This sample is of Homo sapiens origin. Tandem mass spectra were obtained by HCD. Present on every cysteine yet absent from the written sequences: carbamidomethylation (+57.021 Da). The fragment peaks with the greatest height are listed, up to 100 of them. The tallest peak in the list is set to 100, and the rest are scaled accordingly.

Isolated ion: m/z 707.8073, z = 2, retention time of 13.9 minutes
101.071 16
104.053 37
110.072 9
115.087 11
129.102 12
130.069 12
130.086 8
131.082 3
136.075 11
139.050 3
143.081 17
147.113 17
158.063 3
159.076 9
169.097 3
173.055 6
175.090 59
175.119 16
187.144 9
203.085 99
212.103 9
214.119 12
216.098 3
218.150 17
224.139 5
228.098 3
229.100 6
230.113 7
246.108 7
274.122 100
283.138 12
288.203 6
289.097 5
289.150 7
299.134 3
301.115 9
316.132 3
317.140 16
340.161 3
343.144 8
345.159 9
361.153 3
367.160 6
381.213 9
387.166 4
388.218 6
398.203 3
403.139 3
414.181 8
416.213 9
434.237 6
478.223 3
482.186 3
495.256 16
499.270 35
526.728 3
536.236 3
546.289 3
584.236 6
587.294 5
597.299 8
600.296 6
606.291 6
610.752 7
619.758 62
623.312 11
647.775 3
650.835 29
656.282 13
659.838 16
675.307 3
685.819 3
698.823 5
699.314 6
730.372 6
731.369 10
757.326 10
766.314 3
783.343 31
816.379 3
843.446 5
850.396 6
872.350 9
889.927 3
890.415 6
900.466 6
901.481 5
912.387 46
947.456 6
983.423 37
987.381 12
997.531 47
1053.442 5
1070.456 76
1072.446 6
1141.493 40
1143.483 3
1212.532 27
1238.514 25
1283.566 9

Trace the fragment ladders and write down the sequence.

The precursor's neutral mass is 1413.600 Da, given m/z 707.8073 and charge 2+.

y ladder (C-terminus first), start = water + proton (19.018):
y1 147.113: +128.095 = K
y2 218.150: +71.037 = A
y3 381.213: +163.063 = Y
y4 495.256: +114.043 = N
y5 623.312: +128.056 = Q
y6 783.343: +160.031 = C(+57.02)
y7 912.387: +129.044 = E
y8 983.423: +71.036 = A
y9 1070.456: +87.033 = S
y10 1141.493: +71.037 = A
y11 1212.532: +71.039 = A
y12 1283.566: +71.034 = A
Taking the last y ion from MH+ leaves 131.04 = M

In the b series, reading runs from the N-terminus and begins at a proton (1.007):
b2 203.085: +202.078 = possibly A + M, or D + S, or T + T (order not shown)
b3 274.122: +71.037 = A
b4 345.159: +71.037 = A

Matched to MAAASAECQNYAK, 1413.602 Da calc.

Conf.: 0.99
Fragment assignments:
- 274.122: b3
- 203.085: b2
- 1070.456: y9
- 175.090: a2
- 912.387: y7
- 1141.493: y10
- 104.053: imm M
- 983.423: y8
- 783.343: y6
- 1212.532: y11
- 147.113: y1
- 143.081: AA internal
- 218.150: y2
- 101.071: imm Q
- 495.256: y4
- 214.119: AAA internal
- 129.102: y1-H2O
- 136.075: imm Y
- 623.312: y5
- 115.087: AA-CO internal
- 159.076: AS internal
- 1283.566: y12
- 345.159: b4
- 212.103: AAS-H2O internal
- 381.213: y3
- 414.181: b5-H2O
- 130.086: y1-NH3
- 230.113: AAS internal
- 606.291: y5-NH3
- 289.097: CQ internal
- 526.728: y9-H2O++
- 766.314: y6-NH3
- 131.082: AS-CO internal
- 403.139: CQN internal